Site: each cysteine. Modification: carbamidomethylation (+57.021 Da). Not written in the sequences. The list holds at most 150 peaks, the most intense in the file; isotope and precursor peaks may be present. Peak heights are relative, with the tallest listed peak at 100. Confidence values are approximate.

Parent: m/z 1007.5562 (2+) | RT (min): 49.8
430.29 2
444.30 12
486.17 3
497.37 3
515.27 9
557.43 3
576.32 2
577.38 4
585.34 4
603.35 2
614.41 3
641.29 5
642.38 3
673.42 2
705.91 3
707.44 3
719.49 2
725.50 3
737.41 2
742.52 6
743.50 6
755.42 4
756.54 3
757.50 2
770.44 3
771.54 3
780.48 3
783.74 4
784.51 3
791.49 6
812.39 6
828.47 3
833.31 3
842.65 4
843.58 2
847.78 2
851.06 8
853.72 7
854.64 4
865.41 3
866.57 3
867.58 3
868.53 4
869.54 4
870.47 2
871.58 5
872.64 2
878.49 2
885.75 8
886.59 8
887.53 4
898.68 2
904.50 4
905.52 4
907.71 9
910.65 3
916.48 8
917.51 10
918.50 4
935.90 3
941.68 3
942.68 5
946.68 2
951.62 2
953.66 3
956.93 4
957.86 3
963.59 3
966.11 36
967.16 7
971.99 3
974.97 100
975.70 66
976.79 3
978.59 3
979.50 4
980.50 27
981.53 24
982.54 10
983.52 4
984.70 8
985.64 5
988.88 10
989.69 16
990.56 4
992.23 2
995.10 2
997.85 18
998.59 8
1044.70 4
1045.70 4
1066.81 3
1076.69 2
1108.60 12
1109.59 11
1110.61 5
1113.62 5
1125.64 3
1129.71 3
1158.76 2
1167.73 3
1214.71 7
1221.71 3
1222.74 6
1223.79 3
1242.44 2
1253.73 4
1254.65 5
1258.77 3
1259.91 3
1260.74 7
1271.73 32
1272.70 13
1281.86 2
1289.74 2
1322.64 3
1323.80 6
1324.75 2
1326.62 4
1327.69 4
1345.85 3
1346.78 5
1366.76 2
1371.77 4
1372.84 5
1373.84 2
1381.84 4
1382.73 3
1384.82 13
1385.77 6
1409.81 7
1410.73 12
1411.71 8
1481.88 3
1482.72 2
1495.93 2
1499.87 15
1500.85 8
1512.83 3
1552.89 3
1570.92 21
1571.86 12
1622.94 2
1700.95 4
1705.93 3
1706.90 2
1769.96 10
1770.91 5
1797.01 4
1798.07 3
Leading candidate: SIISTQLGTELEKVAPEAK
Match confidence: 0.99
Other possibilities: none
Molecular formula: C88H152N22O31 | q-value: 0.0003 | Species: Chlamydomonas reinhardtii | Observed mass: 2013.098 Da | Residues the ladder does not order: S1-I2, S4-T5, P16-K19
Peak assignments:
1271.73 y12
1570.92 b15
1499.87 b14
1384.82 y13
444.30 y4
1571.86 b15 13C
907.71 y17^2+
515.27 y5
998.59 precursor-18^2+
984.70 y9
1500.85 b14 13C
1214.71 y11
1385.77 y13 13C
742.52 y7
985.64 y9 13C
871.58 y8
1113.62 y10
1253.73 y12-18
1700.95 y16
1512.83 y14
614.41 y6
1481.88 b14-18
1125.64 b11-18
1552.89 b15-18
1366.76 y13-18
872.64 y8 13C
1482.72 b14-18 13C

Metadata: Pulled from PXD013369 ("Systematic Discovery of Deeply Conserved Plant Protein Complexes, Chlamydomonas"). Material from Chlamydomonas reinhardtii was analysed. Experimental condition: run type: fraction series; material: whole cells; fraction: 50. enzyme=trypsin. Frag. method: CID. Fragment tolerance: 0.5 m/z.